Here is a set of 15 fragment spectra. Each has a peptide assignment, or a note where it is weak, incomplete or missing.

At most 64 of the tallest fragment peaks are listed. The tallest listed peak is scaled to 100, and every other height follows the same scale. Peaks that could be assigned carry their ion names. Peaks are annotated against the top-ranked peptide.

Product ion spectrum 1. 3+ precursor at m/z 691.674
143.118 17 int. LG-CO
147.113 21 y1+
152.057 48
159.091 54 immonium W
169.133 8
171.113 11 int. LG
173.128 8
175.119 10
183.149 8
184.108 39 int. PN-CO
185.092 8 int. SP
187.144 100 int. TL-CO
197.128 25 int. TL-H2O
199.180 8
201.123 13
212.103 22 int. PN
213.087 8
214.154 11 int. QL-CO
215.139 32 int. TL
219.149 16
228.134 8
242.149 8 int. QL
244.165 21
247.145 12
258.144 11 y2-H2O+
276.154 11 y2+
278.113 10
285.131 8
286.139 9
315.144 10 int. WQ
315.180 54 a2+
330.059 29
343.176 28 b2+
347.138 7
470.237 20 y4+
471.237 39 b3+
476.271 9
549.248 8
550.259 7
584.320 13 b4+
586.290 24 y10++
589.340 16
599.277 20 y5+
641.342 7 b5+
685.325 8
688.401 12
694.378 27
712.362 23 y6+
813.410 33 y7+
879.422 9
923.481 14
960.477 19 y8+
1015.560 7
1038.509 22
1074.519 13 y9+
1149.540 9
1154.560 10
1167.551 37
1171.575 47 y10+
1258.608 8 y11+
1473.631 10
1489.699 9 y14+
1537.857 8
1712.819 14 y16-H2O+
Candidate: [Carbamidomethyl]-VWQLGSSSPNFTLEGHEK, probability 75%

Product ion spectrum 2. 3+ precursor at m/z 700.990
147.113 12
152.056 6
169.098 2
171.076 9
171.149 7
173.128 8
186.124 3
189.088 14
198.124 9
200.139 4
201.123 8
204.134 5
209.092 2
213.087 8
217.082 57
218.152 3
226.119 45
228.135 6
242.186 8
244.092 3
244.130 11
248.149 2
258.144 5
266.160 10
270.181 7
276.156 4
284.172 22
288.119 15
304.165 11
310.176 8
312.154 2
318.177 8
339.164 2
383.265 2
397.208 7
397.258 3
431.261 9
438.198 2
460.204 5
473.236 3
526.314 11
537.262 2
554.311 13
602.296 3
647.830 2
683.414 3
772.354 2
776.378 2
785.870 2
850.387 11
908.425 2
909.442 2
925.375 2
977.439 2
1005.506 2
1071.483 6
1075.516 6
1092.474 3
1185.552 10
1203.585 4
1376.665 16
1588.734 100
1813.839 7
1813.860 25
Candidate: no reliable match

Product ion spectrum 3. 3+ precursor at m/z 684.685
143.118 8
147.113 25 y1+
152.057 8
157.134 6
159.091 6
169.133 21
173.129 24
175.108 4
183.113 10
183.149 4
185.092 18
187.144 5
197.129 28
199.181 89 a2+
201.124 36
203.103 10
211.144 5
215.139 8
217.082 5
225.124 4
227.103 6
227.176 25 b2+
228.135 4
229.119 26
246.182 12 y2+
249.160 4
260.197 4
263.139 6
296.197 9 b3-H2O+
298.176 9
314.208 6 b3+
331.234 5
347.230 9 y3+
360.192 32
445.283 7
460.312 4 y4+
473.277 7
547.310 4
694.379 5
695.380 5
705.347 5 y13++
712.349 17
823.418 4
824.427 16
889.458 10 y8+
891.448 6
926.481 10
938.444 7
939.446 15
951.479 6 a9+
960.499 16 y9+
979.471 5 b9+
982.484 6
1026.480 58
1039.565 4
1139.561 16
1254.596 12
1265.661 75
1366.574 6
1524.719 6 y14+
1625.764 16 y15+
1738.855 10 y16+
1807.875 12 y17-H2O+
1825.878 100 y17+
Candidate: LISLTDENALAGNEELTVK, carrying a sodium ion in place of a proton (+21.982 Da) at an undetermined site, probability 90%

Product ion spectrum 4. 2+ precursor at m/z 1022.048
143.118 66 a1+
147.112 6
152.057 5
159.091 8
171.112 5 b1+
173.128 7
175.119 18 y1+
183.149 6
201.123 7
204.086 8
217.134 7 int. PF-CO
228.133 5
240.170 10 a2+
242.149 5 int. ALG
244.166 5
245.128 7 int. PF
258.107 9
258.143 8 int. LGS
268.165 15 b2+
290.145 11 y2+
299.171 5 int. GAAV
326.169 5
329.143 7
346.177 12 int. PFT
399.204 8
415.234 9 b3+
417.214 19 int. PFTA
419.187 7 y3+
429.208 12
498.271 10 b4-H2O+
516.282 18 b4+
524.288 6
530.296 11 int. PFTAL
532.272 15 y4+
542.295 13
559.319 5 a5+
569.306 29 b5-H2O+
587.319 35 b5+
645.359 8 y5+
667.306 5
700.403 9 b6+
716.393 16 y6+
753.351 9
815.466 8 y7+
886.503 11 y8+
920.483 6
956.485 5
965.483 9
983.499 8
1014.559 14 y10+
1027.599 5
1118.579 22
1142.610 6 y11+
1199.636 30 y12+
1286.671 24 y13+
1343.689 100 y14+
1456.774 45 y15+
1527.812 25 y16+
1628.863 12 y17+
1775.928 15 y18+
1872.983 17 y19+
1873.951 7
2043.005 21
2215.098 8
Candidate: [Carbamidomethyl]-LPFTALGSGQGAAVALLEDR, probability 85%
Modified residues: carbamidomethylation on the N-terminus | Elemental formula: C90H147N25O29 | Share of listed intensity explained: 75% | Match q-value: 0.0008 | Stretches of unproven order: G11-A12

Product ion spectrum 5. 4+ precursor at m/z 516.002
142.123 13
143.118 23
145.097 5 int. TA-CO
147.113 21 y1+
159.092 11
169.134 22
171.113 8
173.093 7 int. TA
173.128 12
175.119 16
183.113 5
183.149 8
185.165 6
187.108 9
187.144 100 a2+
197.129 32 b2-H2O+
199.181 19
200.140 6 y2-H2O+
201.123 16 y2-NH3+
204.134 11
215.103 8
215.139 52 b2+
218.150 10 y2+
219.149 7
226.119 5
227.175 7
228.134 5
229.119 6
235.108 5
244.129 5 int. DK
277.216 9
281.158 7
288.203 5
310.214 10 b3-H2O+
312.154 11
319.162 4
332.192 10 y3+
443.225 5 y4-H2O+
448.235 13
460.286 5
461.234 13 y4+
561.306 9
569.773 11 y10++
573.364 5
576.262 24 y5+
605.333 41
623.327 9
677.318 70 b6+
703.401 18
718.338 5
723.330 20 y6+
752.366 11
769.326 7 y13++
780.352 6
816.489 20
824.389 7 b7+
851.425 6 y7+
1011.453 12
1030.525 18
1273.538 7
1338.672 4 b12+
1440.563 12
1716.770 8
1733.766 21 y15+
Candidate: ITLPVDFVTADKFDENAK, carrying a calcium ion in place of two protons (+37.947 Da) at an undetermined site, probability 90%

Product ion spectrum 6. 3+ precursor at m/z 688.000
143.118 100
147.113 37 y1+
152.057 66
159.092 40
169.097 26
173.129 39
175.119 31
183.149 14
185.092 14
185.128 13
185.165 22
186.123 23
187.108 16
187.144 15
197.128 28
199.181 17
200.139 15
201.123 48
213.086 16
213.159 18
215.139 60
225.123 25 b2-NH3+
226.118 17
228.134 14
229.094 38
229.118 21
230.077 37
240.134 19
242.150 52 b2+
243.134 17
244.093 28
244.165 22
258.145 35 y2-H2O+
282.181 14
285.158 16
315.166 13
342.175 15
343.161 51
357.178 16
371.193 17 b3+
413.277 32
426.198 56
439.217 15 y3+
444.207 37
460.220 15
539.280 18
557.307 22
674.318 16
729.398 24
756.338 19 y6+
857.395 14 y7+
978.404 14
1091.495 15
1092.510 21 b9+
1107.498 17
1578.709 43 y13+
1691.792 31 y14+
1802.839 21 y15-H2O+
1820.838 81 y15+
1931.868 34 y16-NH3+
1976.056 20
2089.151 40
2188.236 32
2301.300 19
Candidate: IQEITEQLDITTSEYEK with a sodium ion in place of a proton (+21.982 Da); the site is not settled, probability 90%

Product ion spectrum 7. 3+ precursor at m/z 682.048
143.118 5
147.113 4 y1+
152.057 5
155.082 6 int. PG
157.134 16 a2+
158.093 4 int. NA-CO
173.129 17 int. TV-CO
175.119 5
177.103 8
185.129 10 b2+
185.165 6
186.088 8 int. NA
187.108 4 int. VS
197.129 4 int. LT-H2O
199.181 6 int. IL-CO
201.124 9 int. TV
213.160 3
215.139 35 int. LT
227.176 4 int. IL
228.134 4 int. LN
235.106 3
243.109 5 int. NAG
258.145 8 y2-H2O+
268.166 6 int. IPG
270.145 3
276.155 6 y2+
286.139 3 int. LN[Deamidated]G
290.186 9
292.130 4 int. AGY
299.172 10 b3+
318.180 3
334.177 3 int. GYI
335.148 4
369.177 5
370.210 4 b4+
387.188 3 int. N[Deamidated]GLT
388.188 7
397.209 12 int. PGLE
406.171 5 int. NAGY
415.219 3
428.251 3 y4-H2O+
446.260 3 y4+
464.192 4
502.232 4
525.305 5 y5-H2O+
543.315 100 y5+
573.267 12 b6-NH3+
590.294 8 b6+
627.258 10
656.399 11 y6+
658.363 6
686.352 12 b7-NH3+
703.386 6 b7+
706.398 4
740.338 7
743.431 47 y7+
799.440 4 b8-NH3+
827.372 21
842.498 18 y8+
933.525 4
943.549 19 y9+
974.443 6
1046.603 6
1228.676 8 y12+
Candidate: ALNAGYILN[Deamidated]GLTVSIPGLEK, probability 95%
Modified residues: deamidation on N9 | Elemental formula: C93H154N22O29 | Share of listed intensity explained: 76% | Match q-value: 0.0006 | Stretches of unproven order: A1-L2, G5-Y6, N9-L11, G17-L18

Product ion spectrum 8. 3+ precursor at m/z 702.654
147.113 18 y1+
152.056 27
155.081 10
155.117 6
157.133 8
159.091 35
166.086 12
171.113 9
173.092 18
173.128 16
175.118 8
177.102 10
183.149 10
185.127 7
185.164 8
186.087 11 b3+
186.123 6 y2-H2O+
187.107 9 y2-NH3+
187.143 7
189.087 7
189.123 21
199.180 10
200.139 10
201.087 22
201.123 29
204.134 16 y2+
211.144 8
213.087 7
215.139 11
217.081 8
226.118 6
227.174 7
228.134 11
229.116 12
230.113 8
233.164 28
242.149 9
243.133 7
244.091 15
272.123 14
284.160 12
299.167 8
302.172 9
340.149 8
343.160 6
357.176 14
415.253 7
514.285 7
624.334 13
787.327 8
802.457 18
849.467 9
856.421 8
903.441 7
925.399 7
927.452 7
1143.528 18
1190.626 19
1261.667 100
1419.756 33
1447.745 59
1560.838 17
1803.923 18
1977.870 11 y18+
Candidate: GAGAYIC[Carbamidomethyl]GEETALIESIEGK plus a potassium ion in place of a proton (+37.956 Da), site not determined, probability 40%

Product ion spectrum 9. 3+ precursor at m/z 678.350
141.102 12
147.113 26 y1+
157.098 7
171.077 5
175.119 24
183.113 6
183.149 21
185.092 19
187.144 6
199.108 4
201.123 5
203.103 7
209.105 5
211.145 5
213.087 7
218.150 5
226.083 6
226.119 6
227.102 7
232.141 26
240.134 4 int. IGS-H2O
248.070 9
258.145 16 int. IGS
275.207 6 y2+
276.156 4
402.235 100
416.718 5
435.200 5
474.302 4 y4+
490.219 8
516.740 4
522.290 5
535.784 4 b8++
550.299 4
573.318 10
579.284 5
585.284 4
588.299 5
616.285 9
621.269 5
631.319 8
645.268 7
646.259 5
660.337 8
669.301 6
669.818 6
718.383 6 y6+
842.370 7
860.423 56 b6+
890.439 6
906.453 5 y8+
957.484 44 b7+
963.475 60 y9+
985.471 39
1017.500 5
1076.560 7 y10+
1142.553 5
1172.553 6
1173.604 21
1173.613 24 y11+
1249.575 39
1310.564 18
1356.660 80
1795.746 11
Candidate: [Carbamidomethyl]-RKPEYEPIGSTDEAQKK, probability 35%; alternatively RK[Carbamidomethyl]PEYEPIGSTDEAQKK, probability 15%; alternatively RKPE[Carbamidomethyl]YEPIGSTDEAQKK, probability 10%; alternatively RKPEYE[Carbamidomethyl]PIGSTDEAQKK, probability 10%

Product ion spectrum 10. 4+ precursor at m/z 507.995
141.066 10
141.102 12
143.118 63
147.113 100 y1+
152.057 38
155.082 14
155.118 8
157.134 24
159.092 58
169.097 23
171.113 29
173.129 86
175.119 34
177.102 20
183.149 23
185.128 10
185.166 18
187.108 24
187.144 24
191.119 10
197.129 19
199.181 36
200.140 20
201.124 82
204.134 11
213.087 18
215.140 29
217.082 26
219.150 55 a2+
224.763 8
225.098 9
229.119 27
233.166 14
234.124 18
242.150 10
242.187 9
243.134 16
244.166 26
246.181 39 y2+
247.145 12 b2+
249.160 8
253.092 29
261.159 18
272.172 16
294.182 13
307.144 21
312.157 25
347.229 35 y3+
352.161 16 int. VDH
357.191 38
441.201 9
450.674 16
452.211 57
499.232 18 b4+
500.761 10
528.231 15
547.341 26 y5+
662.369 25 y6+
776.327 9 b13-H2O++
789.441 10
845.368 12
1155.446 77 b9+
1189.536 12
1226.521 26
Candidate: FVDHVFDEQVIDSLTVK with a calcium ion in place of two protons (+37.947 Da) (unlocalised), probability 90%

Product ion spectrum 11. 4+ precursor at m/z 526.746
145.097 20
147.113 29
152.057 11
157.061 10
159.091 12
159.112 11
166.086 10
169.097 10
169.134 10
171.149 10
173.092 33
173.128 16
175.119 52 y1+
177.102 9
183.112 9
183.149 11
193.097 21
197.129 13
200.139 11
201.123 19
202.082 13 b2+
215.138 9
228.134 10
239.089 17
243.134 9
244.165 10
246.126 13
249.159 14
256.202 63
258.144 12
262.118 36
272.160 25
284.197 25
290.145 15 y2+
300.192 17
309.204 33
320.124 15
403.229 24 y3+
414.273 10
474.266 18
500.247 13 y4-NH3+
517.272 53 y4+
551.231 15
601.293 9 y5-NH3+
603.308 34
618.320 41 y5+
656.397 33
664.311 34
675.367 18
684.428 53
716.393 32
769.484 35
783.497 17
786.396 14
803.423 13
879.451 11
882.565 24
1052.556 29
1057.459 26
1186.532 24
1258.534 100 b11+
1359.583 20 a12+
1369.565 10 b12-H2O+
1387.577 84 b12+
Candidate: SNPVHEIQSLDEVTNLDR + a calcium ion in place of two protons (+37.947 Da) (site open), probability 90%

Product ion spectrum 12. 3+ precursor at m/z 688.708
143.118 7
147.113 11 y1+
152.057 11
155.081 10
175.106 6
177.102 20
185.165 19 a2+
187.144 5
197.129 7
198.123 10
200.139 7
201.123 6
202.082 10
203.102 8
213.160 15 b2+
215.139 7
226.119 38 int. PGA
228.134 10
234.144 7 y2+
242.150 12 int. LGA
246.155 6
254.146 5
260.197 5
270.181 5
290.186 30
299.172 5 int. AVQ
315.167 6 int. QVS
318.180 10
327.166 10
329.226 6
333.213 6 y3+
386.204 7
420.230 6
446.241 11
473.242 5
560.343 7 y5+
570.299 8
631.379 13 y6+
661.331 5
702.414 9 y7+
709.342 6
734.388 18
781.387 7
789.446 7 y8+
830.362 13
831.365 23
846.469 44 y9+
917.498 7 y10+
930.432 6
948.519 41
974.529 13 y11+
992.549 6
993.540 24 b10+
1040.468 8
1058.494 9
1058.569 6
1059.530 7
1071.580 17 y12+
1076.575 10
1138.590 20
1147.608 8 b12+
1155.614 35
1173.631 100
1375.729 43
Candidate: VLLGAHSLSN[Deamidated]PGAGSAAVQVSK, probability 85%
Modified residues: deamidation on N10 | Elemental formula: C89H150N26O30 | Share of listed intensity explained: 31% | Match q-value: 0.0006 | Stretches of unproven order: V1-L2, L3-N10, V18-Q19

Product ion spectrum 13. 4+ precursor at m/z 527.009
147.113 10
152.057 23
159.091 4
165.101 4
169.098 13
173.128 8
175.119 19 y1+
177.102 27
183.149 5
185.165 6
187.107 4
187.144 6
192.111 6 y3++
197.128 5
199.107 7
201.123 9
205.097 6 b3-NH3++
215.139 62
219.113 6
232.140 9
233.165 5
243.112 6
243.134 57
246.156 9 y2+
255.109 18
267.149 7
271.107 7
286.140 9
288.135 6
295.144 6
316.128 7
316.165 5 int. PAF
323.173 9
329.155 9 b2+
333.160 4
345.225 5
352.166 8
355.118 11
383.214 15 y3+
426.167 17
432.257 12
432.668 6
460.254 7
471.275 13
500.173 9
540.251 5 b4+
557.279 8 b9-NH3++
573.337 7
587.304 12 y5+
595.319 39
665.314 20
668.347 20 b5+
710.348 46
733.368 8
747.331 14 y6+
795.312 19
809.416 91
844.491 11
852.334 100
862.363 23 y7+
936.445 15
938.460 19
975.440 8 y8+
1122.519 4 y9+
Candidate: [Carbamidomethyl]-DRPNKPAFFIDC[Carbamidomethyl]GFHAR, probability 40%; alternatively D[Carbamidomethyl]RPNKPAFFIDC[Carbamidomethyl]GFHAR, probability 15%

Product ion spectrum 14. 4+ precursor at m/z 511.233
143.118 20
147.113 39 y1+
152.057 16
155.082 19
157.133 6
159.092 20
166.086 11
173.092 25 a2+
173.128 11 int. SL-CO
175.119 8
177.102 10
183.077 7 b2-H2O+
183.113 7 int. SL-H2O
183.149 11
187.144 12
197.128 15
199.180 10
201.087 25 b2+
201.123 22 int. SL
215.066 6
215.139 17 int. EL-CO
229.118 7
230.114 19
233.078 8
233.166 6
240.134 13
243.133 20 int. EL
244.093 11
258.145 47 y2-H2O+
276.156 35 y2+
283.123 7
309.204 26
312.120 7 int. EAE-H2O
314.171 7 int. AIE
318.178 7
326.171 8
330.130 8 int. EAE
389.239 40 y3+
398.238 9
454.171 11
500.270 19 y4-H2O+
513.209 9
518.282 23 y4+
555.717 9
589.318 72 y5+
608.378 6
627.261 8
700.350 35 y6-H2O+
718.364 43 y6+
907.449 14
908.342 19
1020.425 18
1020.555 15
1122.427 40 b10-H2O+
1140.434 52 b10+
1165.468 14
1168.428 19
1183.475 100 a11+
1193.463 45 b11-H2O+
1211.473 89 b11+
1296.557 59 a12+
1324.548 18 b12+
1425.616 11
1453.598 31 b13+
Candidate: AEDQELESLSAIEAELEK with a calcium ion in place of two protons (+37.947 Da) (unlocalised), probability 90%

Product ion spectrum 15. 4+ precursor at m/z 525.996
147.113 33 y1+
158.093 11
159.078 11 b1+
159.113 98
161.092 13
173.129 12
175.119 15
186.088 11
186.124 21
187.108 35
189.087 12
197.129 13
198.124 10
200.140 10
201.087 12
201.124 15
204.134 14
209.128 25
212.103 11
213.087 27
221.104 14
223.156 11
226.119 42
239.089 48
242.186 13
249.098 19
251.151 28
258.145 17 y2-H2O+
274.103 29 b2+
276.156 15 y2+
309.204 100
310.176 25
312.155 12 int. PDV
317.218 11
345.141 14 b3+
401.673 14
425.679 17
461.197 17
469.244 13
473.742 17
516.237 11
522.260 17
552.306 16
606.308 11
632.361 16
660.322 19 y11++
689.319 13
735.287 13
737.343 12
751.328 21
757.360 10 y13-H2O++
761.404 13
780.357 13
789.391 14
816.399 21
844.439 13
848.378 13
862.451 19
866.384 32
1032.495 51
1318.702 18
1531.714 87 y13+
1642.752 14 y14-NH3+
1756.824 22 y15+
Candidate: [Carbamidomethyl]-TDAPQPDVKDEEGKEEEK, probability 40%

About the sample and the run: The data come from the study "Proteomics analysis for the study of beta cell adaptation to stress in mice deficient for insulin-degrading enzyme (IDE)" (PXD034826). The sample derives from Mus musculus. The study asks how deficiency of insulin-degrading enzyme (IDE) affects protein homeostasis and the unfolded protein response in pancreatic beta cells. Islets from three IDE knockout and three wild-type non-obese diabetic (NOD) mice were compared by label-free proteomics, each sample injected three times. The protease here was trypsin. Instrument for these spectra: timsTOF. Fragment peaks have been charge-reduced to 1+ wherever their charge could be determined.